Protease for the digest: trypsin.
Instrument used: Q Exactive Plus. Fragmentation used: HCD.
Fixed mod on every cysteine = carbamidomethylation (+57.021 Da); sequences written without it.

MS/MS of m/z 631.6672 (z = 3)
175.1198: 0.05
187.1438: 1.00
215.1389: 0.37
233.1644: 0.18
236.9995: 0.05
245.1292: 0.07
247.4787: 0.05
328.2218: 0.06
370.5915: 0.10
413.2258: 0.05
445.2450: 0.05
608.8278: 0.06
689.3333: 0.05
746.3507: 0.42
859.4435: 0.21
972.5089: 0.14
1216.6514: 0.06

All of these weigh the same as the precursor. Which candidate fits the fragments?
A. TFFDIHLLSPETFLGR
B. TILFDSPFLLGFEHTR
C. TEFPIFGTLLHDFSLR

TILFDSPFLLGFEHTR, choice B. The number of matched b and y ions is 1 for A, 10 for B and 1 for C.

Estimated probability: 99%
Assigned peaks:
* 187.1438 = a2
* 746.3507 = y6
* 215.1389 = b2
* 859.4435 = y7
* 972.5089 = y8
* 245.1292 = int(PF)
* 608.8278 = y10^2+
* 1216.6514 = y10
* 328.2218 = b3
* 689.3333 = y5
* 413.2258 = y3
* 445.2450 = int(SPFL)
* 175.1198 = y1